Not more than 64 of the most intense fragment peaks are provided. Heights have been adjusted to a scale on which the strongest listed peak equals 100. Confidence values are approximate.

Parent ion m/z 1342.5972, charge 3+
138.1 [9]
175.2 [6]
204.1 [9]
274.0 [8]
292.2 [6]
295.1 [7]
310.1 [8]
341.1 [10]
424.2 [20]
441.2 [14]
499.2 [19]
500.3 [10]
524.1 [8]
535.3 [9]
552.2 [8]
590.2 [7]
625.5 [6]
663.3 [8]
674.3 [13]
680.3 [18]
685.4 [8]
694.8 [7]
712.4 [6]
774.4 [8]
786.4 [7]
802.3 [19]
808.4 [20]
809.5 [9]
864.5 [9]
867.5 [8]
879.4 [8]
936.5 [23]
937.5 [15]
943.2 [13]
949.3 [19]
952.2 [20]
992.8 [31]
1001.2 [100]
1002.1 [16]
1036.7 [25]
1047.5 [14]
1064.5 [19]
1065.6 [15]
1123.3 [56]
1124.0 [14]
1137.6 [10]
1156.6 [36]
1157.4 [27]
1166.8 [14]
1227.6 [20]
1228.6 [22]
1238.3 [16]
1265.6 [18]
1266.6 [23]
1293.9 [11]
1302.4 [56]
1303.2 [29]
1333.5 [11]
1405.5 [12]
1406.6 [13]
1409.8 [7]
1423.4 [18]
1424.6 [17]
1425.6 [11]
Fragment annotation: [(292.2, "y2-H2O"), (310.1, "y2"), (424.2, "y3"), (535.3, "y4-NH3"), (552.2, "y4"), (663.3, "y5-NH3"), (674.3, "b6"), (680.3, "y5"), (712.4, "b13++"), (774.4, "a7"), (802.3, "b7"), (808.4, "y6"), (809.5, "y6 M+1"), (936.5, "y7"), (937.5, "y7 M+1"), (949.3, "b8"), (1001.2, "y16++"), (1047.5, "y8-NH3"), (1064.5, "y8"), (1065.6, "y8 M+1"), (1123.3, "y18++"), (1137.6, "b10"), (1166.8, "y19++"), (1227.6, "y9"), (1265.6, "b11"), (1302.4, "y22++"), (1405.5, "b13-H2O"), (1406.6, "b13-NH3")]
Candidate: HDSYGNQFSTQGTPSSSPFPSQQTTMYQQQQQNYK
Conf.: 0.99
Other possibilities: none close
Modifications: none
Calculated monoisotopic mass: 4024.7558 Da
Precursor error: +3.5 ppm
Share of listed intensity explained: 52%
Bond coverage: 17 of 34
Protein: AT-rich interactive domain-containing protein 1A (Arid1a, A2BH40)
Location: 1337-1371
Species: Mus musculus
Order not fixed by the main ion series: H1-N6, S9-T10, G12-T13, P14-S16, P18-F19, P20-M26, Y34-K35

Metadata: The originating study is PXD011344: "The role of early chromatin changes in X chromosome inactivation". Species of origin: Mus musculus. Conditions of this sample: strain: TX1072 female embryonic stem cell line or derived clone; material: embryonic stem cell nuclear extract; extract: anti-FLAG immunoprecipitation, on-bead digest. Proteolysis was carried out with trypsin. The measurements used Orbitrap Fusion as the mass spectrometer and HCD for fragmentation. Fragment m/z values are accurate only to about 0.5.